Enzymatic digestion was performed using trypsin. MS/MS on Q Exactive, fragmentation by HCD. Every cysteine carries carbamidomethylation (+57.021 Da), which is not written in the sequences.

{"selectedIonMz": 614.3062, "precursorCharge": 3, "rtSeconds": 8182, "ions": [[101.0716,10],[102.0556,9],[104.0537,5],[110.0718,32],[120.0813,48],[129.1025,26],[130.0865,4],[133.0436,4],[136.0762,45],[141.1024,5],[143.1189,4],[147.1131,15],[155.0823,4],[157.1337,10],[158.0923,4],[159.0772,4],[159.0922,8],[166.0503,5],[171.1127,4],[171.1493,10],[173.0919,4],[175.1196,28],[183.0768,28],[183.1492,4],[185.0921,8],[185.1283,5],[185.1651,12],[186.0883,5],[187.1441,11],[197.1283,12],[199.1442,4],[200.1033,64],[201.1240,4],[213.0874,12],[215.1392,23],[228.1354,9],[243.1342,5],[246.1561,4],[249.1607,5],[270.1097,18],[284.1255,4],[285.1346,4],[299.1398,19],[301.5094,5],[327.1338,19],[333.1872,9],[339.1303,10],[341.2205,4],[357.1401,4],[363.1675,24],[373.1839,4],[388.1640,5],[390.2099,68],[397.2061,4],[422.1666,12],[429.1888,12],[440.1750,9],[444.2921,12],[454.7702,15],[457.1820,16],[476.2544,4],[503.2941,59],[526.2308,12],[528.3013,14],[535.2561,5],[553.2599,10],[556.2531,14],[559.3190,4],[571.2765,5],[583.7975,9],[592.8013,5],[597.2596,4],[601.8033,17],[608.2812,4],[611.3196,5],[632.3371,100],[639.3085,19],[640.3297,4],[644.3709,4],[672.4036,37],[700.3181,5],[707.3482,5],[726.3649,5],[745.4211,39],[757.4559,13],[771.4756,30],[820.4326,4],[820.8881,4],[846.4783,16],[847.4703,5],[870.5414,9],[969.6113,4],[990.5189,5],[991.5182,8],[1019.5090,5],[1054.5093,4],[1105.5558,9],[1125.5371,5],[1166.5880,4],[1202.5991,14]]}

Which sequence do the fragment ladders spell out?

Precursor record: m/z 614.3062 | charge 3+ | neutral mass 1839.897 Da.

y series from the C-terminal end, starting value H2O + H+ (19.018):
y1 175.1196: +156.1018 = R
y2 246.1561: +71.0365 = A
y3 333.1872: +87.0311 = S
y4 390.2099: +57.0227 = G
y5 503.2941: +113.0842 = L/I
y6 632.3371: +129.0430 = E
y7 745.4211: +113.0840 = L/I
y8 846.4783: +101.0572 = T
y10 990.5189: +144.0406 = a gap, perhaps G + S
y11 1105.5558: +115.0369 = D
y12 1202.5991: +97.0433 = P
MH+ minus the last y ion: 638.30 = an unresolved gap

Reading the b ions from the N-terminus, with a proton (1.007) as the start:
b2 200.1033: +199.0960 = a gap, perhaps A + Q
b3 363.1675: +163.0642 = Y
b4 526.2308: +163.0633 = Y
b5 639.3085: +113.0777 = L/I

These steps get as far as <199.0960>YYLPD<144.0406>TLELGSAR, leaving the gaps open. L stands for leucine or isoleucine, which have the same mass.

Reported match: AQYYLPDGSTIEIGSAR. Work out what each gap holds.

- AQ: calculated 199.096, observed 199.0960
- GS: calculated 144.053, observed 144.0406
The whole peptide comes to 1839.900 Da, against 1839.897 measured.

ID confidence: 99%
Identified fragments: 632.34: y6 | 390.21: y4 | 200.10: b2 | 503.29: y5 | 136.08: imm(Y) | 745.42: y7 | 175.12: y1 | 183.08: b2-NH3 | 363.17: b3 | 215.14: int TI | 639.31: b5 | 327.13: int YY | 299.14: int YY-CO | 270.11: int PDG | 601.80: y12++ | 846.48: y8 | 1202.60: y12 | 526.23: b4 | 197.13: int TI-H2O | 213.09: int PD | 187.14: int TI-CO | 101.07: imm(Q) | 333.19: y3 | 102.06: imm(E) | 1105.56: y11 | 185.09: int PD-CO | 990.52: y10 | 592.80: y12-H2O++ | 243.13: int IE | 611.32: a5 | 571.28: int PDGSTI | 171.11: int IG | 158.09: y1-NH3 | 373.18: y4-NH3 | 159.08: int SA | 246.16: y2 | 143.12: int IG-CO | 357.14: int PDGS